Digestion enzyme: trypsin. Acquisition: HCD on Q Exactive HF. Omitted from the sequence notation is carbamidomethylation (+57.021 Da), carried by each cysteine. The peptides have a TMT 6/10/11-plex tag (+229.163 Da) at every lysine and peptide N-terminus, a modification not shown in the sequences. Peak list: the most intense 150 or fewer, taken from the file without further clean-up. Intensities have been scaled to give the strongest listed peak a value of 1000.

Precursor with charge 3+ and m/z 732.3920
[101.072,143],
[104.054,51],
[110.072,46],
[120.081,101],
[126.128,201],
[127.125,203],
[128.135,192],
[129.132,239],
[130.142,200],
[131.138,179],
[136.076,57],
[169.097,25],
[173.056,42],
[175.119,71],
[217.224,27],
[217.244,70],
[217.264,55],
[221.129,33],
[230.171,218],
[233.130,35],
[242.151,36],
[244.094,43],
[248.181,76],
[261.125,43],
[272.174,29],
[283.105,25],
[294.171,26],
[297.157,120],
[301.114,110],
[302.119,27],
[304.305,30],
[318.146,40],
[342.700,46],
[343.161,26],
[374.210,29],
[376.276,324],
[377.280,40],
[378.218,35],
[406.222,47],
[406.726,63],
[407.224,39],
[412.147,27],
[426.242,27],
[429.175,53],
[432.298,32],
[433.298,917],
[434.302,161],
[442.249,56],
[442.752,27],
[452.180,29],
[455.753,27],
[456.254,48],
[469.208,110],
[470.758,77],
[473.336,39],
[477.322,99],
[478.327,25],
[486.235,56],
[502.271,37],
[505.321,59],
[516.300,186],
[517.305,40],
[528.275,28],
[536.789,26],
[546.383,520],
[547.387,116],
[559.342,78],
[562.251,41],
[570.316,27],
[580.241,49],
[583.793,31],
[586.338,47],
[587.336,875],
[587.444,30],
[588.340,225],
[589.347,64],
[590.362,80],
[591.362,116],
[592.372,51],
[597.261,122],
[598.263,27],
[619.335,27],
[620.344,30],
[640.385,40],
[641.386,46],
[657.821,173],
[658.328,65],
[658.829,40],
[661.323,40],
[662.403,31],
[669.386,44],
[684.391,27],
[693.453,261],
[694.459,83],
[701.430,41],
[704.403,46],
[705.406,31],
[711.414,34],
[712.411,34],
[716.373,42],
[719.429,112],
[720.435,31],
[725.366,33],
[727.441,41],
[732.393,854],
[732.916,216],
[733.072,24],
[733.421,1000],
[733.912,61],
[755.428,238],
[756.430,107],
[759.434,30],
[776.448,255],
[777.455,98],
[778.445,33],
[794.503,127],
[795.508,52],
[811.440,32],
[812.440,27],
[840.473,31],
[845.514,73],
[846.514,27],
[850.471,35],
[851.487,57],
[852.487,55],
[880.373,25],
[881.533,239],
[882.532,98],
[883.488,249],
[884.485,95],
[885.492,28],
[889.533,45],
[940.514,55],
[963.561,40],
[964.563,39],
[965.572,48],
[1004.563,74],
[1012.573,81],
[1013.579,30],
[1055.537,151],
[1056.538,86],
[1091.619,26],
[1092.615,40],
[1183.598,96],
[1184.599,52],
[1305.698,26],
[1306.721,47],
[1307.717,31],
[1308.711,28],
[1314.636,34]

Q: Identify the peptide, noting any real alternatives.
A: GTQAPAQGDQMSTFLGK (very high)

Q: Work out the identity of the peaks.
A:
376.28,y_1
433.30,y_2
546.38,y_3
693.45,y_4
794.50,y_5
881.53,y_6
1012.57,y_7
516.30,b_3
587.34,b_4
684.39,b_5
755.43,b_6
883.49,b_7
940.51,b_8
1055.54,b_9
1183.60,b_10
1314.64,b_11
619.34,y_9-H2O(2+)
570.32,b_4-NH3
559.34,a_4
732.39,precursor(3+)
169.10,int(AP)
173.06,int(GD)
244.09,int(DQ)
297.16,int(QAP)
301.11,int(QGD)
429.18,int(QGDQ)
469.21,int(PAQGD)
597.26,int(PAQGDQ)
101.07,imm Q
104.05,imm M
120.08,imm F
230.17,tag ion
126.13,tag reporter
127.13,tag reporter
128.14,tag reporter
129.13,tag reporter
130.14,tag reporter
131.14,tag reporter
302.12,int(QGD) isotope
377.28,y_1 isotope
434.30,y_2 isotope
517.31,b_3 isotope
547.39,y_3 isotope
588.34,b_4 isotope
589.35,b_4 2nd isotope
598.26,int(PAQGDQ) isotope
694.46,y_4 isotope
756.43,b_6 isotope
795.51,y_5 isotope
882.53,y_6 isotope
884.49,b_7 isotope
885.49,b_7 2nd isotope
1013.58,y_7 isotope
1056.54,b_9 isotope
1184.60,b_10 isotope

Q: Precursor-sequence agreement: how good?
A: Theory gives m/z 732.3892; the error is then +3.8 ppm.